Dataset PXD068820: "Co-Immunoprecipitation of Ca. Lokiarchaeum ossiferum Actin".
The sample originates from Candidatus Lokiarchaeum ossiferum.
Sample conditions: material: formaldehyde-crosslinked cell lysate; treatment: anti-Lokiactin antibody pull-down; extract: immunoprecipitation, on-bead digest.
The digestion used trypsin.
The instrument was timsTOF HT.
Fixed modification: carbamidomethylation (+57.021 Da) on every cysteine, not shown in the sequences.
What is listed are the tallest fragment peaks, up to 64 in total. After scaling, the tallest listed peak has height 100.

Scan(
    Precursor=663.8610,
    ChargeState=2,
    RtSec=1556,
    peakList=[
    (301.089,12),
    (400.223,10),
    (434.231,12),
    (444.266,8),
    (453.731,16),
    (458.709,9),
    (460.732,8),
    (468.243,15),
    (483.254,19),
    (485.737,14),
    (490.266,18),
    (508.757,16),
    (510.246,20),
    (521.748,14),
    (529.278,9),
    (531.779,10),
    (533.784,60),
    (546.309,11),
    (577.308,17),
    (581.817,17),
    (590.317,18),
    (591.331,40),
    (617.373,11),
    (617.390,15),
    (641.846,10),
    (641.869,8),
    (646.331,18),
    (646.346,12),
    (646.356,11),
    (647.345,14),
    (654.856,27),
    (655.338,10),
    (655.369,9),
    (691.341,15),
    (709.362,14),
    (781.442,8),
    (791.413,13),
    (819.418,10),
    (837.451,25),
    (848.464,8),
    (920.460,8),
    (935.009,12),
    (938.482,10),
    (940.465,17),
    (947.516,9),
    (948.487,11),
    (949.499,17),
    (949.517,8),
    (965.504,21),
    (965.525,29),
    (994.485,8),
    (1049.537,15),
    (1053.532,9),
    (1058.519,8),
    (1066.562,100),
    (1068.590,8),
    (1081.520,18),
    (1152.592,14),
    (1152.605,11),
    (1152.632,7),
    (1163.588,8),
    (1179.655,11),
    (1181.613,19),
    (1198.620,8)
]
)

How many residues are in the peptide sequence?
Its length is 11 residues.

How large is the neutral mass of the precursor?
With 1.00728 as the proton mass, (m/z − 1.00728) × 2 = 1325.707 Da.

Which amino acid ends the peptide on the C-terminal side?
Lysine (K).

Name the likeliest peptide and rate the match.
FLTQGYRQSVK
Match confidence: 98%

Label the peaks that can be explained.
{"483.254": "y8(2+)", "490.266": "b4", "529.278": "b5-H2O", "533.784": "y9(2+)", "581.817": "y10-NH3(2+)", "590.317": "y10(2+)", "617.373": "y5", "654.856": "parent-H2O(2+)", "655.338": "parent-NH3(2+)", "837.451": "y7", "947.516": "y8-H2O", "948.487": "y8-NH3", "965.525": "y8", "1049.537": "y9-NH3", "1066.562": "y9", "1163.588": "b10-NH3", "1179.655": "y10"}

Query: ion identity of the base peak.
mz=1066.562; ion=y9; description=the last 9 residues (TQGYRQSVK), charge 1+

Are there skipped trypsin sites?
Missed cleavage count: 1; located after R7.

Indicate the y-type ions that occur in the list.
y5, y7, y8, y9 and y10.

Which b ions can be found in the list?
b4.